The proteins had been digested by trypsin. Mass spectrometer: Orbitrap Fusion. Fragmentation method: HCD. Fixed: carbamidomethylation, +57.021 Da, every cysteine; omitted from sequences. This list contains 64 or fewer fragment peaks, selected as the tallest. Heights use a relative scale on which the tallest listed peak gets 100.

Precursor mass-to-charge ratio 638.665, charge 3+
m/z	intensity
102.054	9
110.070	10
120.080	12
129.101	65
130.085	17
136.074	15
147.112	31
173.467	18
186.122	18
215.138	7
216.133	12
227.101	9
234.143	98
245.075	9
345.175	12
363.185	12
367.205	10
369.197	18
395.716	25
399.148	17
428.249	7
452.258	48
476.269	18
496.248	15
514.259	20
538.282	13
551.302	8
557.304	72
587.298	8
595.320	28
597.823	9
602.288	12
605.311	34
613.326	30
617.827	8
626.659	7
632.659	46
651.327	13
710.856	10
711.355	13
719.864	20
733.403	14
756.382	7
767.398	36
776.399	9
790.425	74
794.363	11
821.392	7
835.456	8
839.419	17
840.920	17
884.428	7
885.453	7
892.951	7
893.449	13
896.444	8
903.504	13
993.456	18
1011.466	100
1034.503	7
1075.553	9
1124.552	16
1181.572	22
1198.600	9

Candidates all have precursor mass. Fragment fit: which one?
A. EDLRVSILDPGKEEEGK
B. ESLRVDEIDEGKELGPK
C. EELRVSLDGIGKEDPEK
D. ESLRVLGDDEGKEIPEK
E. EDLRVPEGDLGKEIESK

E

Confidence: 0.99
Marked peaks: {"102.054": "a1", "129.101": "y1-H2O", "130.085": "y1-NH3", "147.112": "y1", "186.122": "internal GK", "216.133": "y2-H2O", "227.101": "internal PE", "234.143": "y2", "245.075": "b2", "345.175": "y3-H2O", "363.185": "y3", "367.205": "y6++", "395.716": "y7++", "399.148": "internal PEGD", "428.249": "internal LGKE", "452.258": "y8++", "476.269": "y4", "496.248": "b4-H2O", "514.259": "b4", "538.282": "y10++", "557.304": "y15+++", "587.298": "y5-H2O", "595.320": "b5-H2O", "605.311": "y5", "613.326": "b5", "632.659": "p-H2O+++", "651.327": "y12++", "710.856": "b13-H2O++", "711.355": "b13-H2O++ M+1", "719.864": "b13++", "733.403": "y6", "767.398": "b14-H2O++", "776.399": "b14++", "790.425": "y7", "835.456": "y15++", "839.419": "b7", "840.920": "b15++", "884.428": "b16++", "896.444": "b8", "903.504": "y8", "993.456": "b9-H2O", "1011.466": "b9", "1075.553": "y10", "1124.552": "b10", "1181.572": "b11"}